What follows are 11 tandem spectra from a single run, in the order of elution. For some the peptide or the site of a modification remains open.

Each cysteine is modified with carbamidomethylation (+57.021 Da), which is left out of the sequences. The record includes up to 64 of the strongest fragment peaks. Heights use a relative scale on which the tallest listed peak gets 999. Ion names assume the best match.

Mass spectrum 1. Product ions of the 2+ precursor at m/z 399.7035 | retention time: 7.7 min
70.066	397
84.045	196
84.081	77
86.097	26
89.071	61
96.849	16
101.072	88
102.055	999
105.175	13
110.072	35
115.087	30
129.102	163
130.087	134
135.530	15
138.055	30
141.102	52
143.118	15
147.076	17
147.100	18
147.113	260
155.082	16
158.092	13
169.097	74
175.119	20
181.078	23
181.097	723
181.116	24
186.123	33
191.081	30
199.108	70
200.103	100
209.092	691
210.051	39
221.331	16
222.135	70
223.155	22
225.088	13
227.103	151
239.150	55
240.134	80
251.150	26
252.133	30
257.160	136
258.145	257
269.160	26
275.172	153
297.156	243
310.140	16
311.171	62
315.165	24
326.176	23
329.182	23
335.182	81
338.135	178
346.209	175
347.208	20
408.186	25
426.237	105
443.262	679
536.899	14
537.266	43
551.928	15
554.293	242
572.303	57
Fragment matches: a(1) at 102.06; b(2)-18 at 209.09; y(4) at 443.26; immonium P at 70.07; y(1) at 147.11; y(2)-17 at 258.15; internal-PAQ at 297.16; y(5)-18 at 554.29; immonium E-18 at 84.05; b(3)-18 at 338.14; y(3) at 346.21; y(1)-18 at 129.10; y(2) at 275.17; b(2) at 227.10; y(2)-18 at 257.16; y(1)-17 at 130.09; y(4)-17 at 426.24; internal-AQ at 200.10; immonium Q at 101.07; y(6)^2+ at 335.18; immonium K-17 at 84.08; internal-PA at 169.10; y(4)^2+ at 222.14; a(2) at 199.11; y(5) at 572.30; internal-PA-28 at 141.10; y(3)-17 at 329.18; y(6)-18^2+ at 326.18
Rank 1: EPEPAQK
Confidence in the match: 98%
Not ruled out: none in contention
Precursor error: +0.6 ppm; Matched intensity: 78%; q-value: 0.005

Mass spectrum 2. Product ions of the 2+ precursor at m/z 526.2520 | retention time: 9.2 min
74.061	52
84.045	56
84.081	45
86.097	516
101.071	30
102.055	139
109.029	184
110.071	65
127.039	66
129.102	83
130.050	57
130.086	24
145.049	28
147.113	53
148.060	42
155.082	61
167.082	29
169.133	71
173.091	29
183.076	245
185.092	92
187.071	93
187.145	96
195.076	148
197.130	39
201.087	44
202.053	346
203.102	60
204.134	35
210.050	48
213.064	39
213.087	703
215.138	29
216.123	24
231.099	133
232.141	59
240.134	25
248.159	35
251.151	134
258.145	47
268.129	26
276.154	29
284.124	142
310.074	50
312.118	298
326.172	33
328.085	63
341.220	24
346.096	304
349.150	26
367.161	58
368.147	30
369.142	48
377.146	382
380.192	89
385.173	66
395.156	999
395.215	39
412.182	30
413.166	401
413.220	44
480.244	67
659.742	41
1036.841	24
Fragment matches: no ion series assigned
Rank 1: unassigned

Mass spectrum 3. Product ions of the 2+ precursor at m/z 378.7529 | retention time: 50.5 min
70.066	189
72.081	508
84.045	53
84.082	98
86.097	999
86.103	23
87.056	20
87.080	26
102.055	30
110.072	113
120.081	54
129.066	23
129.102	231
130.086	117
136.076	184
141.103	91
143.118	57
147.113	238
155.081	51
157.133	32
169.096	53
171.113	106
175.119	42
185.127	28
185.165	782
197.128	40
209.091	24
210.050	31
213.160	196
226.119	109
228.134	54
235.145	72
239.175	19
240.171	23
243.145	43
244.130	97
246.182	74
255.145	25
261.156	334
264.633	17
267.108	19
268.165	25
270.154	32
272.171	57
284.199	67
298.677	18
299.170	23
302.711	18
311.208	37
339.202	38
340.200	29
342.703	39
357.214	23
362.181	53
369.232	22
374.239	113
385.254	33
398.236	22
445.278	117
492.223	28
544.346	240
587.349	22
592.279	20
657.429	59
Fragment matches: immonium L/I at 86.10; a(2) at 185.17; immonium V at 72.08; y(2) at 261.16; y(5) at 544.35; y(1) at 147.11; y(1)-18 at 129.10; b(2) at 213.16; y(1)-17 at 130.09; y(4) at 445.28; y(3) at 374.24; internal-VA at 171.11; immonium K-17 at 84.08; y(2)-17 at 244.13; internal-IVA at 284.20; y(6) at 657.43; internal-VA-28 at 143.12; internal-IN at 228.13; y(2)-18 at 243.15; internal-AI-28 at 157.13; internal-AI at 185.13; y(3)-17 at 357.21; internal-AIN at 299.17; immonium N at 87.06
Rank 1: VIVAINK
Confidence in the match: 95%
Not ruled out: none in contention
Precursor error: +1.0 ppm; Matched intensity: 71%; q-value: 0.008

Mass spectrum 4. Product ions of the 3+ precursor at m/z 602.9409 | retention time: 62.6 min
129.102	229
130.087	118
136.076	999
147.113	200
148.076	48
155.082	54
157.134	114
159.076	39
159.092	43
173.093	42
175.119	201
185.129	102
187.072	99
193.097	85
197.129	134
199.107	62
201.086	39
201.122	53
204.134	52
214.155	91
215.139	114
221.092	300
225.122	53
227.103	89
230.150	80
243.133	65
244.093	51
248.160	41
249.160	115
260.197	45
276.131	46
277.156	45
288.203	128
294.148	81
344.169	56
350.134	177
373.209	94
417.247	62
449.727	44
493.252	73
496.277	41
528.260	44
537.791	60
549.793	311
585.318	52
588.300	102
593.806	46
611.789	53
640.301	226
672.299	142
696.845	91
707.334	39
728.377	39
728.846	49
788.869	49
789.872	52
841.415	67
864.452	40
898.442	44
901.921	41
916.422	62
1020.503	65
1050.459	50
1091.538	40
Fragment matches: immonium Y at 136.08; b(2) at 221.09; y(1)-18 at 129.10; y(12)-64^2+ at 640.30; y(1) at 147.11; b(3) at 350.13; y(12)^2+ at 672.30; y(1)-17 at 130.09; y(13)-64^2+ at 696.85; a(2) at 193.10; y(2) at 294.15; y(2)-64 at 230.15; internal-GGE at 244.09; y(13)^2+ at 728.85; y(7) at 898.44; y(7)^2+ at 449.73
Rank 1: YGELGGESDVRDAYM[Oxidation]K selected as M+1
Confidence in the match: 85%
Not ruled out: none in contention
Matched intensity: 46%

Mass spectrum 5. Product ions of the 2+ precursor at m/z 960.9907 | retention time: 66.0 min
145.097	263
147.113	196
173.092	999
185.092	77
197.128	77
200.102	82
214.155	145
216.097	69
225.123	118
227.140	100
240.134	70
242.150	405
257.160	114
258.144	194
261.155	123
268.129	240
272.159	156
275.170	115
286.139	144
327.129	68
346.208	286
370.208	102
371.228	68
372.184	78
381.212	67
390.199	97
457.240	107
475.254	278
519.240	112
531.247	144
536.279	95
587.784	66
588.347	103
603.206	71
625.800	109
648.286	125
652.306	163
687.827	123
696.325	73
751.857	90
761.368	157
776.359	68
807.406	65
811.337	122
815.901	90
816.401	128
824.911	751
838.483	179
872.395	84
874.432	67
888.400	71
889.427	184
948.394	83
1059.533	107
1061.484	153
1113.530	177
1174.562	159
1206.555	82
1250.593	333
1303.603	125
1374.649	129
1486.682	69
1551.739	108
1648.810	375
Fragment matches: no ion series assigned
Rank 1: unidentified
Seems to contain ions of: LQQSEQM[Oxidation]VAQLEEENK (2+, m/z 960.46): y(1) at 147.11; b(2) at 242.15; y(2) at 261.16; b(3) at 370.21; y(3) at 390.20; b(4) at 457.24; y(4) at 519.24; y(5) at 648.29; y(6) at 761.37; y(7) at 889.43; y(9) at 1059.53

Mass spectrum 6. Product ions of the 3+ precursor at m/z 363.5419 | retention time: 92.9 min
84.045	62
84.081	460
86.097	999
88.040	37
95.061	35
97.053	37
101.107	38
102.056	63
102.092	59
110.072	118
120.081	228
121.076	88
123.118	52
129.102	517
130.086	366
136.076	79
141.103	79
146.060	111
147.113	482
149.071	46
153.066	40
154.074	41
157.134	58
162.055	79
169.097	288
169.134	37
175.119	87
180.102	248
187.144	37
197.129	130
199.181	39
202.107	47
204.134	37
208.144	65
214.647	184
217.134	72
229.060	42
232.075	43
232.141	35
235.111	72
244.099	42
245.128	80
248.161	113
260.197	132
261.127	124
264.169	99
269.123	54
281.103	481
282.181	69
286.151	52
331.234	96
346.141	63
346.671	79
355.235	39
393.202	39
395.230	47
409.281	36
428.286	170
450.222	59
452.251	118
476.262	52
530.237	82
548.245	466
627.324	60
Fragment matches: immonium L/I at 86.10; y(1)-18 at 129.10; y(1) at 147.11; b(4) at 548.25; immonium K-17 at 84.08; y(1)-17 at 130.09; internal-PA at 169.10; immonium F at 120.08; y(4)^2+ at 214.65; y(4) at 428.29; y(2) at 260.20; y(3) at 331.23; b(4)-18 at 530.24; internal-PA-28 at 141.10; internal-LPA at 282.18; a(1) at 102.06; immonium E-18 at 84.05; b(2)-17 at 269.12; b(2) at 286.15; immonium K at 101.11; immonium D at 88.04
Rank 1: ERFDLPALK
Confidence in the match: 95%
Not ruled out: none in contention
Precursor error: +1.2 ppm; Matched intensity: 59%; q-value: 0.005

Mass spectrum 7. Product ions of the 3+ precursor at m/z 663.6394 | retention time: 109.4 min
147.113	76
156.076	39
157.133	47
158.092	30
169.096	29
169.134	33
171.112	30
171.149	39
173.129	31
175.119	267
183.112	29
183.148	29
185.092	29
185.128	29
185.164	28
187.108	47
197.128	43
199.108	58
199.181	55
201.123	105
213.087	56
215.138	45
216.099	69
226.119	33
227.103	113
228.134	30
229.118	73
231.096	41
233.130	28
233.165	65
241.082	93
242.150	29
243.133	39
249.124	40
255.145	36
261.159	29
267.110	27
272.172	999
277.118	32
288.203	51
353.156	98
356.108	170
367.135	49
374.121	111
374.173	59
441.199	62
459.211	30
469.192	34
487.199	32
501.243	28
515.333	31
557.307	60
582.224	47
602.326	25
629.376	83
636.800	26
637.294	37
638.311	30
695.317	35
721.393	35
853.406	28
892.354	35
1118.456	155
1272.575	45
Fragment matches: y(2) at 272.17; y(1) at 175.12; b(3)-18 at 356.11; internal-PE at 227.10; b(3) at 374.12; internal-DL-28 at 201.12; internal-SQH at 353.16; b(2)-18 at 241.08; internal-DL at 229.12; internal-SQ at 216.10; internal-PEF at 374.17; internal-PE-28 at 199.11; internal-DP at 213.09; internal-HGGD at 367.14; a(2) at 231.10; internal-EF-28 at 249.12; y(2)-17 at 255.15; y(12)^2+ at 695.32; b(4)-18 at 469.19; b(4) at 487.20; internal-EF at 277.12; y(1)-17 at 158.09; y(6) at 638.31; a(4) at 459.21; internal-DP-28 at 185.09; y(8) at 853.41; y(5) at 501.24
Rank 1: EEDLIPEFYSQHGGDPR
Confidence in the match: 95%
Not ruled out: none in contention
Precursor error: +2.6 ppm; Matched intensity: 63%; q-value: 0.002

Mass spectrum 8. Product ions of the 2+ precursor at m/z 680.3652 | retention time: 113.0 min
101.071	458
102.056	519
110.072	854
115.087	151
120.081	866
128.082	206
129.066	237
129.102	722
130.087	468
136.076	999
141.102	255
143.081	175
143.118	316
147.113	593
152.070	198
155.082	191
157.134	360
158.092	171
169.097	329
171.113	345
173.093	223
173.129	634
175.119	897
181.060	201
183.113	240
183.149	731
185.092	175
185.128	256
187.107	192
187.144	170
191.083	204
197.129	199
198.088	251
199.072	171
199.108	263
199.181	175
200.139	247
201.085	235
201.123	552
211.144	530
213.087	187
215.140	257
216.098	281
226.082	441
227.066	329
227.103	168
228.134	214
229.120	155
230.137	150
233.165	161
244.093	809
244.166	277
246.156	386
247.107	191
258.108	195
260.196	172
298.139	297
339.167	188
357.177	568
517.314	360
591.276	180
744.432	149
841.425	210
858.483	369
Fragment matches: no ion series assigned
Rank 1: no confident match

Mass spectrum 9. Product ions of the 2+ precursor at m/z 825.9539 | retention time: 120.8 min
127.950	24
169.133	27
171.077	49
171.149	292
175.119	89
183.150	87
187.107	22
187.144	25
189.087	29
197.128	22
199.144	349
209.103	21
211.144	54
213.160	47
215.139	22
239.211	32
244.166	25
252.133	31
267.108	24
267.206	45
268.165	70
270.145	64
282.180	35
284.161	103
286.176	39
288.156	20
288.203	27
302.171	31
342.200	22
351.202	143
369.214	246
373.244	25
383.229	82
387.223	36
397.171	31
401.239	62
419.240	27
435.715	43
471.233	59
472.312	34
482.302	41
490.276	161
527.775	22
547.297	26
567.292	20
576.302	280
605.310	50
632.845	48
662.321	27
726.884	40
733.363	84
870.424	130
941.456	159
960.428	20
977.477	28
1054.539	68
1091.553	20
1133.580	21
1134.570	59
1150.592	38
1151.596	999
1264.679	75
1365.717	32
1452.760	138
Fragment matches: no ion series assigned
Rank 1: no peptide assigned

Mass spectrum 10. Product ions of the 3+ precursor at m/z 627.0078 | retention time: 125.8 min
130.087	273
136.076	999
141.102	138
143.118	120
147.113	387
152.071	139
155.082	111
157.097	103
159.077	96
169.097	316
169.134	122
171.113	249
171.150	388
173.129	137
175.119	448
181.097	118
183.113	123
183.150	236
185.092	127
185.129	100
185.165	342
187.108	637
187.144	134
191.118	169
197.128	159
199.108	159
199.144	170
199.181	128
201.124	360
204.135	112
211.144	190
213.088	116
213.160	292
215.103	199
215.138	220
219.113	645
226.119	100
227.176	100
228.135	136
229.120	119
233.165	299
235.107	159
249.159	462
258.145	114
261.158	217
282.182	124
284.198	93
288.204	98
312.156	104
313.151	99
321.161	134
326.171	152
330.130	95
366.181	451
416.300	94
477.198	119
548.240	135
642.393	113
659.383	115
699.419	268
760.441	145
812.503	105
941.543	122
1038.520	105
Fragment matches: no ion series assigned
Rank 1: unassigned

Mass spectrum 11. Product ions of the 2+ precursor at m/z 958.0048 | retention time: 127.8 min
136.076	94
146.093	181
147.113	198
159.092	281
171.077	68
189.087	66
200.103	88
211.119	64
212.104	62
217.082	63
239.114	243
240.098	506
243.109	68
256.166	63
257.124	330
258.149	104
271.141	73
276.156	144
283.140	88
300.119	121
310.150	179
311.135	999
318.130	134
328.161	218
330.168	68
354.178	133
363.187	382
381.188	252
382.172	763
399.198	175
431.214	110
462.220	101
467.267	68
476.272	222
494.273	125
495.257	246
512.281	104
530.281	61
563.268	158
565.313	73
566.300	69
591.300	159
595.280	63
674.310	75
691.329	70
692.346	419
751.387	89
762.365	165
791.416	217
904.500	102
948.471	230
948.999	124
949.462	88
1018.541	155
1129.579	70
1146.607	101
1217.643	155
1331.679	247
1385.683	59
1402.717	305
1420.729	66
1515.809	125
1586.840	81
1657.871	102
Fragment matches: no ion series assigned
Rank 1: not identified
Seems to contain ions of: TSELVYNQESEWAEQQWAQTGEEK (3+, m/z 957.43): y(1) at 147.11; b(2) at 189.09; y(2) at 276.16; b(3) at 318.13; b(4) at 431.21; y(4) at 462.22; b(5) at 530.28; y(5) at 563.27; y(6) at 691.33; y(7) at 762.37

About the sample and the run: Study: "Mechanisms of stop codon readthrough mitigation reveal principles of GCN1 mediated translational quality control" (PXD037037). The study covers Caenorhabditis elegans and Homo sapiens. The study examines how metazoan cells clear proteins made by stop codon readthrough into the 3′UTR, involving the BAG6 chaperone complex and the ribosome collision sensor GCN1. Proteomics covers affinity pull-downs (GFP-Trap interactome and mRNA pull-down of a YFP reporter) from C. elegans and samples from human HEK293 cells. Protease used: trypsin. The instrument in this experiment was Q Exactive HF; ions were fragmented by HCD.